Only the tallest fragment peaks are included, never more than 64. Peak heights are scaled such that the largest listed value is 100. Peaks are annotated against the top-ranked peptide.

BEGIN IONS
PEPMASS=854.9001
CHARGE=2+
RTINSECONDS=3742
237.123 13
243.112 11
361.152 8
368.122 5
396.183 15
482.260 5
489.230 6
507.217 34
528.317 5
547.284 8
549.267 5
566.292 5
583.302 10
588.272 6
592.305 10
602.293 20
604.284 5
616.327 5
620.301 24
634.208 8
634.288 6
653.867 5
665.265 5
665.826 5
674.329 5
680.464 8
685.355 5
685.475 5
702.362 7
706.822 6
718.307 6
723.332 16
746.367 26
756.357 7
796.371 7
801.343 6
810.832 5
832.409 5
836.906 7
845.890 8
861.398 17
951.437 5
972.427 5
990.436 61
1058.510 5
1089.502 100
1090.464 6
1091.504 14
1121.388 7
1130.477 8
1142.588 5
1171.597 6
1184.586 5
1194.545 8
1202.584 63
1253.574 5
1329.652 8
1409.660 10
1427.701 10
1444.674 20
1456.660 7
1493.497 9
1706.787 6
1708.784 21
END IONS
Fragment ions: 1089.502 [y9]; 1202.584 [y10]; 990.436 [y8]; 507.217 [b4]; 746.367 [y6]; 620.301 [b5]; 1444.674 [y12]; 602.293 [b5-H2O]; 861.398 [y7]; 237.123 [a2]; 592.305 [a5]; 583.302 [y5]; 361.152 [b3-H2O]; 845.890 [parent-H2O++]; 1184.586 [y10-H2O]; 482.260 [y4]; 665.826 [y11++]; 972.427 [y8-H2O]
Suggested sequence: TYNQIVEDYTTFSK (prob. 0.99)
PTMs: none
Error: -7.9 ppm
Matched intensity: 56%

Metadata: Proteins were digested with trypsin. Tandem mass spectra were obtained on timsTOF Pro.